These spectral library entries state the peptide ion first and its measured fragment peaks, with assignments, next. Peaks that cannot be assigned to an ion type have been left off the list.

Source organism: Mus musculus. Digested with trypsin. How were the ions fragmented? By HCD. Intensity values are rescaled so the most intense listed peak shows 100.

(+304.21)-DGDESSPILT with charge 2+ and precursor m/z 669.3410
120.066 3 y_1
183.149 42 int(PI-CO)
211.144 26 int(PI)
215.139 15 y_2-H2O
233.149 18 y_2
305.214 3 intact tag
324.227 11 int(PIL)
420.241 7 b_1
443.286 10 y_4
477.262 4 b_2
592.289 27 b_3
660.337 5 precursor-H2O++
721.331 22 b_4
790.353 19 b_5-H2O
808.363 18 b_5
867.400 22 a_6
877.385 100 b_6-H2O
895.395 96 b_6
974.437 3 b_7-H2O
992.449 4 b_7
1077.537 15 a_8
1087.522 4 b_8-H2O
1105.532 44 b_8
ID confidence: 99%

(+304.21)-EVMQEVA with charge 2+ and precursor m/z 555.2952
189.123 16 y_2
201.123 4 int(EV-CO)
211.107 2 int(EV-H2O)
229.118 2 int(EV)
230.113 3 int(QE-CO)
240.098 6 int(QE-H2O)
258.108 24 int(QE)
260.106 9 int(MQ)
300.155 1 y_3-H2O
305.214 2 intact tag
357.177 1 int(QEV)
359.174 1 int(VMQ)
389.148 4 int(MQE)
406.262 2 a_1
428.213 1 y_4-H2O
434.257 20 b_1
505.330 4 a_2
515.315 2 b_2-H2O
533.325 95 b_2
636.371 6 a_3
646.355 2 b_3-H2O
664.365 97 b_3
764.428 7 a_4
792.424 57 b_4
893.471 11 a_5
904.440 5 b_5-NH3
921.466 100 b_5
ID confidence: 98%

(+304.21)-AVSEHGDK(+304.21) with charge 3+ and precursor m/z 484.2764
195.088 6 int(HG)
249.099 3 int(EH-H2O)
267.110 4 int(EH)
305.215 8 intact tag
310.116 3 int(HGD)
348.258 2 a_1
354.142 2 int(SEH)
371.714 2 y_4-H2O++
376.253 16 b_1
380.719 55 y_4++
405.727 5 b_5-H2O++
414.732 38 b_5++
436.236 3 y_5-H2O++
443.243 16 b_6++
445.241 2 y_5++
447.327 2 a_2
451.322 30 y_1
475.322 20 b_2
478.275 18 precursor-H2O+++
488.757 6 y_6++
500.757 18 b_7++
538.291 5 y_7++
544.344 9 b_3-H2O
562.355 23 b_3
566.349 26 y_2
623.370 100 y_3
663.403 15 a_4
673.387 12 b_4-H2O
691.396 98 b_4
760.431 12 y_4
828.458 3 b_5
976.506 5 y_6
1000.507 3 b_7
ID confidence: 99%